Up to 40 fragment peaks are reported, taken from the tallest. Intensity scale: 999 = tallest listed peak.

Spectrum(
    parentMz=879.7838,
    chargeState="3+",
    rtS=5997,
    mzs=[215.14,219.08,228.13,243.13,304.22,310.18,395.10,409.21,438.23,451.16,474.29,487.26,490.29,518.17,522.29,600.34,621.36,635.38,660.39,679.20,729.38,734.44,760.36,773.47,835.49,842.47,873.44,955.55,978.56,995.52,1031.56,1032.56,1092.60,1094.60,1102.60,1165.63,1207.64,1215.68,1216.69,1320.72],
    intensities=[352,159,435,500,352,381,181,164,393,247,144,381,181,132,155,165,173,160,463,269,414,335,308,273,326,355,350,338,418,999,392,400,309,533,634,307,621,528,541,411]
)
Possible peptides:
1) LELPFELISDADEAVC(cam)TLFDVIK: 0.99
Modifications: carbamidomethylation on C16; Molecular formula: C120H189N25O39S; Calculated mass: 2636.3295 Da; Explained intensity: 38%; Bond coverage: 12 of 22; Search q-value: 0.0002; Taxon: Cupriavidus necator; Neutral mass: 2636.330 Da; Stretches of unproven order: L1-E2, L3-F5, S9-E13, D20-K23
Assignments:
  474.29 y4
  621.36 y5 +F
  734.44 y6 +L
  835.49 y7 +T
  995.52 y8 +C(cam)
  1094.60 y9 +V
  1165.63 y10 +A
  243.13 b2 +LE
  600.34 b5 +LPF
  729.38 b6 +E
  842.47 b7 +L
  955.55 b8 +I
  215.14 a2
  487.26 internal ELPF

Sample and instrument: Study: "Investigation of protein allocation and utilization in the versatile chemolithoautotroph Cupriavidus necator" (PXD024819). Biological source: Cupriavidus necator H16. Experimental condition: strain: H16 (DSM 428); genome: GCA_000009285.2; material: whole cells; setting: chemostat steady state; medium: minimal medium, ammonium limitation (fructose carbon source); dilution rate: 0.25 per hour. The sample was digested using trypsin. Tandem mass spectra were obtained on Q Exactive HF by means of HCD fragmentation.